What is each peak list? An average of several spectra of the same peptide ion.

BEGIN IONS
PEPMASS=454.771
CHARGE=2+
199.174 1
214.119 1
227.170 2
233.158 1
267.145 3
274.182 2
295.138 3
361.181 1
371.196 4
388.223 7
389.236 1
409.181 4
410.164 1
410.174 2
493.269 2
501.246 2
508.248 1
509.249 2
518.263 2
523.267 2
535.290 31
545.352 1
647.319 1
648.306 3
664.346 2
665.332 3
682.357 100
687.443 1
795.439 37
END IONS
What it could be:
#1 ILFFNVR (confidence 99%)
Modifications: none
Calculated monoisotopic mass: 907.5280 Da
Order not shown by the fragments: V6-R7
Ions assigned: a2 (199.174), internal-NV (214.119), b2 (227.170), internal-FF-CO (267.145), y2 (274.182), internal-FF (295.138), internal-FNV (361.181), y3-NH3 (371.196), y3 (388.223), internal-FFN (409.181), internal-FFNV (508.248), y4-NH3 (518.263), y4 (535.290), y5-NH3 (665.332), y5 (682.357), y6 (795.439)

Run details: Source species: Zea mays. The technique used to fragment the peptides was CID.